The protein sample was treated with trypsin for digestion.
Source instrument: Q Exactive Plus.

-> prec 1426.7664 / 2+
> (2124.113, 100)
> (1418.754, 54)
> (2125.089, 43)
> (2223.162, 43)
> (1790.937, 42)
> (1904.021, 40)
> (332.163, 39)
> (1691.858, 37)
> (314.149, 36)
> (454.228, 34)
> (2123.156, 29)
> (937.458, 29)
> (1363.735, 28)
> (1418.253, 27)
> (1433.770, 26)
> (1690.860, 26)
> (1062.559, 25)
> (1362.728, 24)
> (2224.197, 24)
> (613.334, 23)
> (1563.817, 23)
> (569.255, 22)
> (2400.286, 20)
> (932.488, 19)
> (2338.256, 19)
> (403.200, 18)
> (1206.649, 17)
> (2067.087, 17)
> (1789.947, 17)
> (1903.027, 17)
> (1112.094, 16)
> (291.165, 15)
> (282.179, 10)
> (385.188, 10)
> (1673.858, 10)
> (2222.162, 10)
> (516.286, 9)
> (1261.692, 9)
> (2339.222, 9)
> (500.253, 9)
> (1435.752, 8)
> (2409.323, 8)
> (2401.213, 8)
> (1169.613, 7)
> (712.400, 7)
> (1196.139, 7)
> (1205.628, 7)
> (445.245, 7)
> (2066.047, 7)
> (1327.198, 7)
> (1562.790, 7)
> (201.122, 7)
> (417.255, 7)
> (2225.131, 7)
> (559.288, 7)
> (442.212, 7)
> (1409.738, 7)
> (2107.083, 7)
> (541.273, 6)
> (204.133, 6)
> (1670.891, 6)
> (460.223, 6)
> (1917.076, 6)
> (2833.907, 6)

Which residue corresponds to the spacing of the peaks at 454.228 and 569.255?
The gap is 115.027, which matches aspartate (D), residue mass 115.027.

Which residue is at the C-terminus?
Residue: lysine (K).

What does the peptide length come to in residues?
27 residues long.

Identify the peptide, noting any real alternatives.
ISM(ox)LAVVGYLVQEAGVRLPGTIDYSGK (almost certain)

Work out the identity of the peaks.
ion	m/z
y2	204.133
y3	291.165
y4	454.228
y5	569.255
y9	937.458
y11	1206.649
y13	1362.728
y14	1433.770
y15	1562.790
y16	1690.860
y17	1789.947
y18	1903.027
y21	2222.162
b2	201.122
y16-NH3	1673.858
b6-H2O	613.334
b7-H2O	712.400
b9-H2O	932.488
precursor-NH3^2+	1418.253
int(M(ox)LA)	332.163
y13 M+1	1363.735
precursor-NH3^2+ M+1	1418.754
y16 M+1	1691.858

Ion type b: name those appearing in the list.
b2.

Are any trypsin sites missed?
No cut occurred after R17, so the count is 1.

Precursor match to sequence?
Error +1.0 ppm vs. calculated m/z 1426.7650.

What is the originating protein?
Fucoxanthin-chlorophyll a-c binding protein C, chloroplastic (FCPC, Q08586), residues 73 to 99; the same sequence is also encoded elsewhere (other genes: 4).